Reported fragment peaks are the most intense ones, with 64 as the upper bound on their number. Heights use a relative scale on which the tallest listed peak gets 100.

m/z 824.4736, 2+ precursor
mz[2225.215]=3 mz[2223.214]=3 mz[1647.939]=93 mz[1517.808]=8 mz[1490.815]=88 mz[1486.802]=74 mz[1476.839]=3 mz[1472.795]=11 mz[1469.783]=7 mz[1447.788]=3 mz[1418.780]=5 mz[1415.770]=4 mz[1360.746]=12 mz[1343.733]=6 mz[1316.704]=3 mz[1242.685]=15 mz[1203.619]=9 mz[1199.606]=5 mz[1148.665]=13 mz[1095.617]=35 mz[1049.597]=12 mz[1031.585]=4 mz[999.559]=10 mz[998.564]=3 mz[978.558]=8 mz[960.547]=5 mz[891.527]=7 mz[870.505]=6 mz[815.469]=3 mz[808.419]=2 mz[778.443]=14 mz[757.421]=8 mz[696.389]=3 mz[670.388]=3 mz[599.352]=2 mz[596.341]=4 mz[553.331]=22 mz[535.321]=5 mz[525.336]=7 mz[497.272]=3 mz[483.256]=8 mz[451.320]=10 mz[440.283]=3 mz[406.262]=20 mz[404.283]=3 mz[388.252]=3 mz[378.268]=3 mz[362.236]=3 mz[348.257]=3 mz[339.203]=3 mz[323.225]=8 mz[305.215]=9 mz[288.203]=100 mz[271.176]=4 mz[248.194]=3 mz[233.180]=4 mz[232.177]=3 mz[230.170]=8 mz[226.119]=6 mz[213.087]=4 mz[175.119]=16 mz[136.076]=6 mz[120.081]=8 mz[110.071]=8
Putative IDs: {"[+304.2071]-TFPQLSAVPDIR": "secure, 99%"}
Modifications: a TMTpro tag on the N-terminus
Error: +0.6 ppm
Explained intensity: 60%
From protein: D-glutamate cyclase, mitochondrial (Dglucy, D4A9W3)
Organism: Rattus norvegicus
Order taken from the database: P9-D10
Fragment annotation: y(2) at 288.203; precursor at 1647.939; y(10) at 1095.617; b(2) at 553.331; b(1) at 406.262; y(1) at 175.119; y(11) at 1242.685; b(4) at 778.443; b(8) at 1148.665; b(10) at 1360.746; b(7) at 1049.597; tag ion at 305.215; y(4)-17 at 483.256; b(6) at 978.558; y(7) at 757.421; immonium F at 120.081; b(5) at 891.527; a(2) at 525.336; int PQ at 226.119; y(8) at 870.505; b(6)-18 at 960.547; b(2)-18 at 535.321; int PQLSAV at 596.341; y(2)-17 at 271.176; int PD at 213.087; b(7)-18 at 1031.585; int PQL at 339.203; y(6) at 670.388; a(1) at 378.268; y(9) at 998.564; precursor-18(2+) at 815.469; int PQLSA at 497.272; y(5) at 599.352

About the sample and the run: Derived from Rattus norvegicus. Sample conditions: material: hippocampus; time: aged (70 weeks old at start); tmt mix: ethanol gavage and water gavage rats; fraction: 9. The proteins underwent trypsin digestion. Spectrometer: Q Exactive HF.